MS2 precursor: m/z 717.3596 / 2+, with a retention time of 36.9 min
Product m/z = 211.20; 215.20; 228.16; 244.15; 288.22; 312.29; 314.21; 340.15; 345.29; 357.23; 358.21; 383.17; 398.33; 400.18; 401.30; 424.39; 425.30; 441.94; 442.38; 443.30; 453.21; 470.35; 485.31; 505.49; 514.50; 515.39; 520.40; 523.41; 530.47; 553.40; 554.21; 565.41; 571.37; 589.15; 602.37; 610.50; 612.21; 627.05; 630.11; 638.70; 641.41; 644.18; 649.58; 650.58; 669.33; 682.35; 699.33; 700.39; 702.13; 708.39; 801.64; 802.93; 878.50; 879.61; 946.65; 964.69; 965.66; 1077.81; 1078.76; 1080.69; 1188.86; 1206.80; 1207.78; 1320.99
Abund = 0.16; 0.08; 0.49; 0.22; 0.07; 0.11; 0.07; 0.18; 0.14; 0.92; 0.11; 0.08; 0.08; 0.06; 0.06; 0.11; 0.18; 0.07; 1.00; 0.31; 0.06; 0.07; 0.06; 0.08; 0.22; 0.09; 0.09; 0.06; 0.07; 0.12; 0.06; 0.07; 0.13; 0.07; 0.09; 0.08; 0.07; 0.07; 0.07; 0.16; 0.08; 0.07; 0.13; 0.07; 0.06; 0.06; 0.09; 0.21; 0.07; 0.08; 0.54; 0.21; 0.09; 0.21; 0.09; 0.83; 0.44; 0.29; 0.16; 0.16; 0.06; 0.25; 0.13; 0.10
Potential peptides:
1) INEIYTEEPPTK - 99%
Modified residues: none; Molecular formula: C64H100N14O23; Precursor mass error: -2.7 ppm; Matched intensity: 66%; Bond coverage: 8 of 11; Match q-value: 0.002; Measured neutral mass: 1432.705 Da; Order not fixed by the main ion series: I1-N2, P10-K12
Fragment assignments:
211.20 b2-17
228.16 b2
340.15 b3-17
345.29 y3
357.23 b3
358.21 b3+i
424.39 y4-18
425.30 y4-17
442.38 y4
443.30 y4+i
453.21 b4-17
470.35 b4
530.47 y9-18^2
553.40 y5-18
554.21 y5-18+i
571.37 y5
682.35 y6-18
700.39 y6
708.39 parent-18^2
801.64 y7
964.69 y8
965.66 y8+i
1077.81 y9
1078.76 y9+i
1188.86 y10-18
1206.80 y10
1207.78 y10+i

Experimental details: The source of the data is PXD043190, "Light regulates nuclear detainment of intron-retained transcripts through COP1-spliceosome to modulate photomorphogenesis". The sample comes from Arabidopsis thaliana. Sample conditions: genotype: DCS4 overexpression (Flag tag); treatment: immunoprecipitation bait DCS4 (Flag tag). Proteins were cut into peptides with trypsin. Measured on Orbitrap Fusion (HCD). Low-resolution MS/MS; allow 0.5 m/z on fragment masses.